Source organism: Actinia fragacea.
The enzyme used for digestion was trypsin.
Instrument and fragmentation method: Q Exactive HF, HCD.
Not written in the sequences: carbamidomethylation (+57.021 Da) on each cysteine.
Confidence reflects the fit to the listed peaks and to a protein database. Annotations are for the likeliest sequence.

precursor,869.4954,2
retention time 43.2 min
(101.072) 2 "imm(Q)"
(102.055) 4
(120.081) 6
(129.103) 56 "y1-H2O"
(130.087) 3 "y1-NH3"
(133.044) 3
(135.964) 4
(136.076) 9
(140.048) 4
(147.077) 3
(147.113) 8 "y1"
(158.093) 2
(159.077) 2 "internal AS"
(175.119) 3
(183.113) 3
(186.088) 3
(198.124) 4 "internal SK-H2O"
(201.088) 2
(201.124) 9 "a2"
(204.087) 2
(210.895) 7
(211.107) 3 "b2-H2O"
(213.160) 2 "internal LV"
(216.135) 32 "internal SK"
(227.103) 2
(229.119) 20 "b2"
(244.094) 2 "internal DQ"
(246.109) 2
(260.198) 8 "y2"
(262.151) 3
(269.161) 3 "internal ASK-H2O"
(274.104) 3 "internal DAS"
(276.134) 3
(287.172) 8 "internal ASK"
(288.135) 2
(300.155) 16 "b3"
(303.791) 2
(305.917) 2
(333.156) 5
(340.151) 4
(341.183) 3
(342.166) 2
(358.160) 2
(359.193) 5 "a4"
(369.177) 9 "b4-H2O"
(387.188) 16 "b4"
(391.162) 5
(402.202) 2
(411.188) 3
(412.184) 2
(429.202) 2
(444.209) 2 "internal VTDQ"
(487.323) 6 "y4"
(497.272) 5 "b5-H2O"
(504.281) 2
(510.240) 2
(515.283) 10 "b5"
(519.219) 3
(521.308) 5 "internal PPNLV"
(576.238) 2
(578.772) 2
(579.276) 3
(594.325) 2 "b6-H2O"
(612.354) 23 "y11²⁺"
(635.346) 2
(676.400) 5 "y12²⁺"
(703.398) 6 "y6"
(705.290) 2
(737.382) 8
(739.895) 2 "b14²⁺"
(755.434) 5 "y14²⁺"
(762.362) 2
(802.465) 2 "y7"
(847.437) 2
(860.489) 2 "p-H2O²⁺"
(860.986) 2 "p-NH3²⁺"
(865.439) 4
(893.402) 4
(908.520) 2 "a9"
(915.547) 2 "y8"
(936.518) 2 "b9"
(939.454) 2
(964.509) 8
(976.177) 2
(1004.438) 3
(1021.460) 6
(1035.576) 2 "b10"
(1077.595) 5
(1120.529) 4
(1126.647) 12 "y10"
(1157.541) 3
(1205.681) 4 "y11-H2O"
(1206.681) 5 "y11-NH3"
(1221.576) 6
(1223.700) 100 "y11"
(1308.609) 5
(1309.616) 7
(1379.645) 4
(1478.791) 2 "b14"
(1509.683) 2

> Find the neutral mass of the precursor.
In daltons, 1736.976, from (m/z − 1.00728) × 2.

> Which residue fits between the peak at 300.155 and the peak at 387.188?
A difference of 87.033 is observed; it matches serine (S), residue mass 87.032.

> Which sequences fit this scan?
#1 IDASKPPNLVTDQVLK	0.99

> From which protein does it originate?
Adenylate kinase (LOC116301898, A0A6P8IJK9, Actinia tenebrosa), residues 234 to 249.

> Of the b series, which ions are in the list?
b2, b3, b4, b5, b9, b10 and b14.